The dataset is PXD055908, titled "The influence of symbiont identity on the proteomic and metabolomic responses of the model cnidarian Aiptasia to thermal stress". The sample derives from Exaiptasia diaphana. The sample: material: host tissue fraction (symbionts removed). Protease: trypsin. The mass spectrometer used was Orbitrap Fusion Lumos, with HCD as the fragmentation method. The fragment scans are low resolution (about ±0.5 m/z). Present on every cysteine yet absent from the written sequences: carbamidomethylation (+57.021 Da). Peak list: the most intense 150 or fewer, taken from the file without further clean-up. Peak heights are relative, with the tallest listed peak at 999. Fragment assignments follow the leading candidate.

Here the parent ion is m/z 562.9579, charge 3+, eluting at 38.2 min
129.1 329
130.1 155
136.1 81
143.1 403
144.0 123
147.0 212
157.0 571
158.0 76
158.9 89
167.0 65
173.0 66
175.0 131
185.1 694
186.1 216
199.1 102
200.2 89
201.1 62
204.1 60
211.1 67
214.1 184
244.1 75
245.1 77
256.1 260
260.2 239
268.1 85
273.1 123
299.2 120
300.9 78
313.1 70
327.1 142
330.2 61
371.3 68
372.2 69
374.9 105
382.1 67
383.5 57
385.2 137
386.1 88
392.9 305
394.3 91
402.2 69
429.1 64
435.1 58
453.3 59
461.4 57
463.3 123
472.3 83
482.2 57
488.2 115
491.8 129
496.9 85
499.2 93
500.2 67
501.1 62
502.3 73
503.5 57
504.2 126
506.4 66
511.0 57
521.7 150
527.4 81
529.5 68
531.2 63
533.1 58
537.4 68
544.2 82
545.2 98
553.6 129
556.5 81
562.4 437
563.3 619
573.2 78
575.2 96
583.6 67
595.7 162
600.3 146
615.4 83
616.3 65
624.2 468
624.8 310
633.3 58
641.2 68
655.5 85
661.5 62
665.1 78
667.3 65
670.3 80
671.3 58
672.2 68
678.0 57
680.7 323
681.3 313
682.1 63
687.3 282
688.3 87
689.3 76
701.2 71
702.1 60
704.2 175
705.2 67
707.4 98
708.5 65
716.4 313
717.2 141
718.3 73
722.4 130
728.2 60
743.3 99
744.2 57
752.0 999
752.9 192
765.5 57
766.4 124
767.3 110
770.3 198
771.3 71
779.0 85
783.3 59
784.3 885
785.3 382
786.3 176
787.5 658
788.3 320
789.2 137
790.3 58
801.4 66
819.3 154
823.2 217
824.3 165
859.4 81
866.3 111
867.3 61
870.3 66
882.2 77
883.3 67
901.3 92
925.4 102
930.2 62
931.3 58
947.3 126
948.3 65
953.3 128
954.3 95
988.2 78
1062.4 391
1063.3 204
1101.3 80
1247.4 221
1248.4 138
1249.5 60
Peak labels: 129.1 = y1-H2O, 147.0 = y1, 157.0 = a2, 167.0 = b2-H2O, 185.1 = b2, 256.1 = b3, 260.2 = y2, 327.1 = b4, 372.2 = y3-NH3, 504.2 = y4, 595.7 = y10++, 624.2 = y11++, 633.3 = y5, 680.7 = y12++, 704.2 = y6, 716.4 = y13++, 722.4 = b8-H2O, 752.0 = y14++, 787.5 = y15++, 819.3 = y7, 947.3 = y8, 948.3 = y8 isotope, 1062.4 = y9, 1063.3 = y9 isotope, 1247.4 = y11, 1248.4 = y11 isotope
Rank 1: IAAAIGKDQDAEDEIK - high, 99%
Molecular formula: C71H119N19O28 | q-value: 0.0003 | Protein: Uncharacterized protein (A0A913XDE6) | Organism: Exaiptasia diaphana | Order not fixed by the main ion series: D13-E14